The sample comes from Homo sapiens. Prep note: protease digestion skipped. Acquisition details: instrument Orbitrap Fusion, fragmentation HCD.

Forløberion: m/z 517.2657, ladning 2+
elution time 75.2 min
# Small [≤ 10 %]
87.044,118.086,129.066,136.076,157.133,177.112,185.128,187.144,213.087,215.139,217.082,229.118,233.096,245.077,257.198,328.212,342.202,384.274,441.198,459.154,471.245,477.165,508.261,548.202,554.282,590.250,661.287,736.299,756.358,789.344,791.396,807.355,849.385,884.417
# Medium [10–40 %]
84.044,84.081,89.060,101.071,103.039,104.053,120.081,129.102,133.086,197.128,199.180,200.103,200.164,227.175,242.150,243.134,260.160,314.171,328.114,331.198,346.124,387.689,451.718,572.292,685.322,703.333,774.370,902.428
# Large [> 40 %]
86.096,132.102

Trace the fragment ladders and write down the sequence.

Since the precursor at m/z 517.2657 has charge 2+, its neutral mass is 1032.517 Da.

Reading from the C-terminal end, the y series starts at water plus a proton (19.018):
y1 132.102: +113.084 = L/I
y2 260.160: +128.058 = Q
y3 331.198: +71.038 = A
y 807.355: +476.157 = a stretch of undetermined residues
From the final y ion to the whole peptide (MH+): 226.17 = tentatively L/I + L/I

b ions read from the N-terminal end; the starting point is a proton (1.007):
b2 227.175: +226.168 = tentatively L/I + L/I
b3 342.202: +115.027 = D
b4 471.245: +129.043 = E
b5 572.292: +101.047 = T
b6 703.333: +131.041 = M
b7 774.370: +71.037 = A
b8 902.428: +128.058 = Q
The gap from the last b ion to the whole peptide (MH+, less water) is 113.09, which corresponds to L/I

That gives <gap 226.168>DETMAQL; these steps do not settle the rest. Read L as L or I.

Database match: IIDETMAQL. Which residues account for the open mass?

226.168: II, 226.168 by calculation
The peptide's calculated mass is 1032.516 Da.

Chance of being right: 99%
Peak assignments: immonium L/I = 86.096, y1 = 132.102, b8 = 902.428, a2 = 199.180, b6 = 703.333, immonium E-H2O = 84.044, y2-NH3 = 243.134, immonium Q = 101.071, b7 = 774.370, DET internal = 346.124, DET-H2O internal = 328.114, b2 = 227.175, AQ internal = 200.103, y2-H2O = 242.150, y2 = 260.160, b5 = 572.292, immonium M = 104.053, b6-H2O = 685.322, y3-NH3 = 314.171, y3 = 331.198, DE internal = 245.077, b5-H2O = 554.282, b3 = 342.202, y7 = 807.355, ID internal = 229.118, b8-H2O = 884.417, DETM internal = 477.165, b4 = 471.245, y7-H2O = 789.344, p-H2O++ = 508.261, DE-CO internal = 217.082, b7-H2O = 756.358, TM internal = 233.096